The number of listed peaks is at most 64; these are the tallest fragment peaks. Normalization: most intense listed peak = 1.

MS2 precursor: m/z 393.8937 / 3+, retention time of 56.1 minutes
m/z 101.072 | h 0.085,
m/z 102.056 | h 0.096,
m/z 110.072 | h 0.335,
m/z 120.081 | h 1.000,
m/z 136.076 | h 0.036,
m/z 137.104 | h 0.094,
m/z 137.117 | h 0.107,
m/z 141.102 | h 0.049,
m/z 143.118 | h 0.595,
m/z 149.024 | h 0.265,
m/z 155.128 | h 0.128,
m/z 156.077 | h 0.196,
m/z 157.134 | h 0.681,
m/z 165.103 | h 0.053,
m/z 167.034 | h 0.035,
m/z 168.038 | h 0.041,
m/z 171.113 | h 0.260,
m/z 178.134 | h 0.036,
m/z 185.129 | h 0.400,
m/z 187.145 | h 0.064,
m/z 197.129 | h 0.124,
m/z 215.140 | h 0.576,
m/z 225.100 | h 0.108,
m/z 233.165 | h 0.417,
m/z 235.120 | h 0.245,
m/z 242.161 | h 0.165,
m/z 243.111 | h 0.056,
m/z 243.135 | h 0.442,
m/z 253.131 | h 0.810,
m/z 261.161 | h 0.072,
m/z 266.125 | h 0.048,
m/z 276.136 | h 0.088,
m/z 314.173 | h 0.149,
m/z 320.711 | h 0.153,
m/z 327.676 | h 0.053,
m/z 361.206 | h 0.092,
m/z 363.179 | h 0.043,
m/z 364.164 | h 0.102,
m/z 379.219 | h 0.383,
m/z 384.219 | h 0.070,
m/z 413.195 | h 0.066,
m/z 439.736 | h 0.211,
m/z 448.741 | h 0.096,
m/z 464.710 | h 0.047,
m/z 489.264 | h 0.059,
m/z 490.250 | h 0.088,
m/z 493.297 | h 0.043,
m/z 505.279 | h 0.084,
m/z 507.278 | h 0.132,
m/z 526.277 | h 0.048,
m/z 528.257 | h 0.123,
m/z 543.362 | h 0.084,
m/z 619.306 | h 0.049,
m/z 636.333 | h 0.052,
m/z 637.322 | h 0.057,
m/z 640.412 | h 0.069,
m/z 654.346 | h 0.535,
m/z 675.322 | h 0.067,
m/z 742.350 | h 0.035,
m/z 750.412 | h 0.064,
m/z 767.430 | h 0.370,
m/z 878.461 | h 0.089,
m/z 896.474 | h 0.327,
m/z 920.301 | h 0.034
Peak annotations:
155.128  y1 +K(+8.01)
242.161  y2 +S
379.219  y3 +H
507.278  y4 +Q
654.346  y5 +F
327.676  y5^2
767.430  y6 +I
384.219  y6^2
896.474  y7 +E
448.741  y7^2
505.279  y8^2 +L
171.113  b2 +VA
137.117  y1-H2O
361.206  y3-H2O
489.264  y4-H2O
490.250  y4-NH3
636.333  y5-H2O
637.322  y5-NH3
878.461  y7-H2O
439.736  y7-H2O^2
143.118  a2
157.134  internal AL-CO
185.129  internal AL
215.140  internal LE-CO
225.100  internal HS
233.165  internal IF-CO
243.135  internal LE
261.161  internal IF
266.125  internal QH
276.136  internal FQ
314.173  internal ALE
413.195  internal FQH
526.277  internal IFQH
101.072  Q immonium
102.056  E immonium
110.072  H immonium
120.081  F immonium
What it could be:
1. VALEIFQHSK(+8.01), probability 0.99
Elemental formula: C48[13C]6H86N12[15N]2O15; Theoretical neutral mass: 1178.6539 Da; Error: +4.5 ppm; Intensity explained: 74%; From protein: Large ribosomal subunit protein mL39 (MRPL39, Q9NYK5); Location: 225-234; Organism: Homo sapiens; Order taken from the database: V1-A2

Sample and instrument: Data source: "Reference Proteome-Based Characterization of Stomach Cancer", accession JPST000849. The sample under study is from Homo sapiens. Conditions of this sample: strain: SNU-16; material: cells; health: stomach cancer; fraction: fraction 6. The peptides result from digestion with trypsin. For these measurements the instrument was Q Exactive and fragmentation was done by HCD.